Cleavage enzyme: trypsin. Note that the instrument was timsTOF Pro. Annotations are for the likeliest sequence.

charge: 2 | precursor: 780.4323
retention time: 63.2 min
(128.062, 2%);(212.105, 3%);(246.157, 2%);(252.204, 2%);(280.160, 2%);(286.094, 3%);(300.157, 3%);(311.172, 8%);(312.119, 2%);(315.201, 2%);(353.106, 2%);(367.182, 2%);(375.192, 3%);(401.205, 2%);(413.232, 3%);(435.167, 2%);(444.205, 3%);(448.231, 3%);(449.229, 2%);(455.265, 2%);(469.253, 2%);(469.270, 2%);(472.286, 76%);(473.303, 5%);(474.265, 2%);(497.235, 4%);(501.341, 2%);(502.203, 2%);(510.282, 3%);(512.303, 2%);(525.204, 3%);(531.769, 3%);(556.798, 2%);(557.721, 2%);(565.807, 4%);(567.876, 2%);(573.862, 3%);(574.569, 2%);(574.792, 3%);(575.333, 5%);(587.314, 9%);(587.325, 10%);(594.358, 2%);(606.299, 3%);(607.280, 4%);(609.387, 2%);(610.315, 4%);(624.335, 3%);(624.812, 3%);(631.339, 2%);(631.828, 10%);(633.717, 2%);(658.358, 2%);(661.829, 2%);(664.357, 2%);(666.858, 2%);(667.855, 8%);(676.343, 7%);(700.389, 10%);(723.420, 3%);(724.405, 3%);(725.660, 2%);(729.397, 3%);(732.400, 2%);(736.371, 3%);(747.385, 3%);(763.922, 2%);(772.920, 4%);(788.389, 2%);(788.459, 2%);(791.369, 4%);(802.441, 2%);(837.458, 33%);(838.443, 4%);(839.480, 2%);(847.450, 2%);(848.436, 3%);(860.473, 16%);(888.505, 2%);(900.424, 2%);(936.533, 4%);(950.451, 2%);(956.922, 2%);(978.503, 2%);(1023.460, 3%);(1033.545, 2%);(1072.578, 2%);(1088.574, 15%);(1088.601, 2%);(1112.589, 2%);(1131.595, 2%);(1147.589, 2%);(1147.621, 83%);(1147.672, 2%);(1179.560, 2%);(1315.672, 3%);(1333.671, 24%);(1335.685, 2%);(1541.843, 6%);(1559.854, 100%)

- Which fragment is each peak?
  472.286 (y(4)) | 587.314 (y(5)) | 700.389 (y(6)) | 837.458 (y(7)) | 936.533 (y(8)) | 1147.621 (y(10)) | 631.828 (y(11)++) | 1333.671 (y(12)) | 413.232 (b(4)) | 510.282 (b(5)) | 624.335 (b(6)) | 860.473 (b(8)) | 1088.574 (b(10)) | 455.265 (y(4)-NH3) | 1033.545 (y(9)-NH3) | 565.807 (y(10)-NH3++) | 1315.672 (y(12)-H2O) | 1559.854 (p) | 212.105 (internal-PN) | 300.157 (internal-LAD) | 311.172 (internal-PNV) | 448.231 (internal-PNVH) | 676.343 (internal-PNVHID)

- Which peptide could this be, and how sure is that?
  LLADPNVHIDPTVR (0.99)